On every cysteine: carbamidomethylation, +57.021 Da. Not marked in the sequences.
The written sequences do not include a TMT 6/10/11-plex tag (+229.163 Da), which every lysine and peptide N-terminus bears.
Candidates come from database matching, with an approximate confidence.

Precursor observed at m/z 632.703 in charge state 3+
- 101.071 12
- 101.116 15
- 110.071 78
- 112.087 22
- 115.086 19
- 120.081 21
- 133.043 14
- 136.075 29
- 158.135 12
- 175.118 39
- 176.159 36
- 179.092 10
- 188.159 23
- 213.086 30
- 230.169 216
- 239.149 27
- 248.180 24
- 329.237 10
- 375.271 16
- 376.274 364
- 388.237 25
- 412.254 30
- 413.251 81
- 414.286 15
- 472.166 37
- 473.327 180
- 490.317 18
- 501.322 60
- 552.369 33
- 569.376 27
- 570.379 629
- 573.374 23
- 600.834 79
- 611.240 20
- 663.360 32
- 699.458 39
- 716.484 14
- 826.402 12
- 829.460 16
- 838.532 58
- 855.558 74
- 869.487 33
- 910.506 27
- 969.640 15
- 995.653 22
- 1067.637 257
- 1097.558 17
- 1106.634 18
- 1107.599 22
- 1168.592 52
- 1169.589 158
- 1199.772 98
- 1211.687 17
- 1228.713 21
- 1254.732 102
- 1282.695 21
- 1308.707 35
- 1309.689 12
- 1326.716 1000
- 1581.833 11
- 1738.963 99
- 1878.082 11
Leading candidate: GTLVVRPDSGDPPK
Chance of being right: 0.99
Lower-ranked matches: none
Share of listed intensity explained: 68%; Cleavages seen: 9 of 13; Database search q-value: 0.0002; Protein: Nicotinamide phosphoribosyltransferase (NEMVEDRAFT_v1g135670, A7SWS1); Residues: 293-306; Neutral mass: 1895.087 Da; Stretches of unproven order: G1-T2, P7-D8, S9-G10
Peak identities:
112.087 → Imm-R-NH3
213.086 → internal PD
230.169 → cleaved tag
376.274 → y1
388.237 → b2
472.166 → internal PDSGD
473.327 → y2
501.322 → b3
552.369 → y3-H2O
570.379 → y3
699.458 → b5
829.460 → y6
838.532 → b6-NH3
855.558 → b6
1067.637 → b8
1211.687 → b10
1308.707 → b11-H2O
1309.689 → b11-NH3
1326.716 → b11

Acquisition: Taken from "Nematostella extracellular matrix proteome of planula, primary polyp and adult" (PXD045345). The sample was obtained from Nematostella vectensis. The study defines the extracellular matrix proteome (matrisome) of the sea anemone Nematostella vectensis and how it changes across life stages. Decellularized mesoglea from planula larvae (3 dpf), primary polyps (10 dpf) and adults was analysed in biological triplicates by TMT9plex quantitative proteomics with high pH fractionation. Protein digestion was performed with trypsin. Instrument of acquisition: Q Exactive.